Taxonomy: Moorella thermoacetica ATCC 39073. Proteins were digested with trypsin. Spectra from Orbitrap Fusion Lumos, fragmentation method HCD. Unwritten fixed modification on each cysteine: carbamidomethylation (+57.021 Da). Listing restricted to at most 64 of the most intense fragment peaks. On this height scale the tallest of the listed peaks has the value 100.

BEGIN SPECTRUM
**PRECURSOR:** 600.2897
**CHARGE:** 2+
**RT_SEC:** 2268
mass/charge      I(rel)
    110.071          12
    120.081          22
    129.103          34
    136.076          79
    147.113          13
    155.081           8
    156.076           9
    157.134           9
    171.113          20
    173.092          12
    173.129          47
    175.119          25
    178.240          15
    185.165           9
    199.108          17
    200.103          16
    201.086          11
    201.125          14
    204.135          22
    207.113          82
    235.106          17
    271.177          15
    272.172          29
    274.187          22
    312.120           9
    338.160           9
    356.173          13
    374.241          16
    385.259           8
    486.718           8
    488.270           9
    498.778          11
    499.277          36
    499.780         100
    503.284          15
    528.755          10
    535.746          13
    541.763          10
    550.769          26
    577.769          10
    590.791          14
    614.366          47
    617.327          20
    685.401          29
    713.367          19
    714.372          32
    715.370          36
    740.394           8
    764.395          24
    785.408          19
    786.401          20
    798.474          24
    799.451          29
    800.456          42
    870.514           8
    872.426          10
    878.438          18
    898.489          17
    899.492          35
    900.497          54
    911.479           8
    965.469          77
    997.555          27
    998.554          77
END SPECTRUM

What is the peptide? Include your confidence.
AYSNFNEGLGK - 99%

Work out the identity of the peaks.
120.081 imm F; 129.103 y1-H2O; 136.076 imm Y; 147.113 y1; 204.135 y2; 207.113 a2; 235.106 b2; 374.241 y4; 503.284 y5; 617.327 y6; 764.395 y7; 878.438 y8; 965.469 y9

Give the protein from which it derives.
Membrane protein FdrA (Moth_2121, Q2RGM6), residues 179 to 189 (not unique: other genes encoding it, 1).

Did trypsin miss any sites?
None present.

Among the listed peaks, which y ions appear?
y1, y2, y4, y5, y6, y7, y8 and y9.

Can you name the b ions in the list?
b2.